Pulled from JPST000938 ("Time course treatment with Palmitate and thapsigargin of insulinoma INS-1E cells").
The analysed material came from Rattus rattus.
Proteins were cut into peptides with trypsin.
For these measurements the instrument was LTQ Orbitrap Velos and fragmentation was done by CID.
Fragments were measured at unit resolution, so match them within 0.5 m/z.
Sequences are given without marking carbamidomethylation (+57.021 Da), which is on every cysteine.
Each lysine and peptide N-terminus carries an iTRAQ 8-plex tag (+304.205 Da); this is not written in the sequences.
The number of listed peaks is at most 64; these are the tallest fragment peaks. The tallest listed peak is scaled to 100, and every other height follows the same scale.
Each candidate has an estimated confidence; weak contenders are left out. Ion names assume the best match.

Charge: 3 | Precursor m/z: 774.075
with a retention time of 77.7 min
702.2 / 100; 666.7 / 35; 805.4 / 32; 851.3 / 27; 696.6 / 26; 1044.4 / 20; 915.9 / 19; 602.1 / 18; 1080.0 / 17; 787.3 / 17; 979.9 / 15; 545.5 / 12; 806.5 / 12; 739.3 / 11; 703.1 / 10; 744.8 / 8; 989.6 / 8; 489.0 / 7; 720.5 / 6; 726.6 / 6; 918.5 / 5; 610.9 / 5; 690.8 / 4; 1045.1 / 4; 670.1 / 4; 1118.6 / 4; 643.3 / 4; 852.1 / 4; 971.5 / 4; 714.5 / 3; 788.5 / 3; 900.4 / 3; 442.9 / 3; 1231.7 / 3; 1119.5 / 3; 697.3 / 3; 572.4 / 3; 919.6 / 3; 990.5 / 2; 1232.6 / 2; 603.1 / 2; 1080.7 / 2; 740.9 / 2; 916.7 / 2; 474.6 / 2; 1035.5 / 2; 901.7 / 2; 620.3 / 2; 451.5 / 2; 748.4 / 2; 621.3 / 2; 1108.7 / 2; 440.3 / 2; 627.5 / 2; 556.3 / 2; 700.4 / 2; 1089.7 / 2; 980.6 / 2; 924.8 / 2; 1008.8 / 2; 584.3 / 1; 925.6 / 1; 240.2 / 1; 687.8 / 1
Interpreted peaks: 702.2 (b10^2); 666.7 (b9^2); 805.4 (y8); 851.3 (b13^2); 1044.4 (b16^2); 915.9 (b14^2); 602.1 (b8^2); 1080.0 (b17^2); 787.3 (b12^2 or y8-18); 979.9 (b15^2); 545.5 (b7^2 or b2-17); 989.6 (y10); 489.0 (b6^2); 918.5 (y9); 1118.6 (y11); 1231.7 (y12); 1119.5 (y11+i); 919.6 (y9+i); 990.5 (y10+i); 1232.6 (y12+i)
Proposed sequence: RTPM[Oxidation]GLLLEALGQEQEAGS, 0.99
Mods: oxidation on M4
Theoretical neutral mass: 2319.2047 Da
Backbone bonds with an ion: 11 of 18
Observed mass: 2319.203 Da